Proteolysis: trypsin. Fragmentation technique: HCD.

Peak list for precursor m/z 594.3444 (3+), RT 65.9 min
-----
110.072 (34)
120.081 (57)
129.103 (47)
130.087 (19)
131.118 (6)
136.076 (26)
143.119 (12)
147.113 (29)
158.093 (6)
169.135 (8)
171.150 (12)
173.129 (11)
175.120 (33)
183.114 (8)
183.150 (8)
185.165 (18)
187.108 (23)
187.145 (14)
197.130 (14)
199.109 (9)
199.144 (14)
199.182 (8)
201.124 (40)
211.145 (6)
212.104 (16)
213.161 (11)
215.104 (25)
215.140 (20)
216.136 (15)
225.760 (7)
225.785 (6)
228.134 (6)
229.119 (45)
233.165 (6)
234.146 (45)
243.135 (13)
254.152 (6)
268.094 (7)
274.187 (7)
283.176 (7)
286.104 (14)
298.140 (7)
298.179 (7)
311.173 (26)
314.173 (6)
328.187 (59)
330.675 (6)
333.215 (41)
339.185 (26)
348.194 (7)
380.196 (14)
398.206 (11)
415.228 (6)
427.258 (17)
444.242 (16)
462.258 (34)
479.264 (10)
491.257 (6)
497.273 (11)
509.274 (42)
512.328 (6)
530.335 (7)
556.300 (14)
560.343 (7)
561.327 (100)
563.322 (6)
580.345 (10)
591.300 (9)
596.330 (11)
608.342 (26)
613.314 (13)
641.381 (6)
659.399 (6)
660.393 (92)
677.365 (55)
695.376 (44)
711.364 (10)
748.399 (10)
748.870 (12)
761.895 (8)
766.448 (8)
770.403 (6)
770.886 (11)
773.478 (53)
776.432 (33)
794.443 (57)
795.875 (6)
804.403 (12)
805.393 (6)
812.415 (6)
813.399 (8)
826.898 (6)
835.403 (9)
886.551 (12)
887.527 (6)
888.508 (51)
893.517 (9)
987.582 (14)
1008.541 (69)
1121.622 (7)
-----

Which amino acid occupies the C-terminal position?
Lysine, written K.

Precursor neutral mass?
M = (m/z − 1.00728) × 3 = 1780.011 Da.

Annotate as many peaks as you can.
* 561.327 = y5
* 660.393 = y6
* 1008.541 = b10
* 328.187 = int. VDL
* 794.443 = b8
* 677.365 = b7-H2O
* 773.478 = y7
* 888.508 = y8
* 129.103 = y1-H2O
* 229.119 = int. DL
* 234.146 = y2
* 695.376 = b7
* 509.274 = b5
* 333.215 = y3
* 201.124 = int. DL-CO
* 462.258 = y4
* 776.432 = b8-H2O
* 147.113 = y1
* 311.173 = int. PNV
* 608.342 = b6
* 215.104 = int. VD
* 187.108 = int. VS
* 130.087 = y1-NH3
* 185.165 = int. LV-CO
* 427.258 = int. VVDL
* 444.242 = y4-H2O
* 212.104 = int. PN
* 216.136 = y2-H2O
* 199.144 = int. VV
* 987.582 = y9
* 197.130 = b2
* 171.150 = int. VV-CO
* 398.206 = int. PNVS
* 213.161 = int. LV
* 497.273 = int. PNVSV
* 580.345 = a6
* 893.517 = b9
* 199.109 = int. PT
* 169.135 = a2
* 766.448 = a8
* 1121.622 = b11
* 298.179 = b3
* 491.257 = b5-H2O
* 314.173 = int. VVD

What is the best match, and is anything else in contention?
1) VPTPNVSVVDLVVQ(+0.98)VSK 85%

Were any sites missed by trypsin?
No missed sites.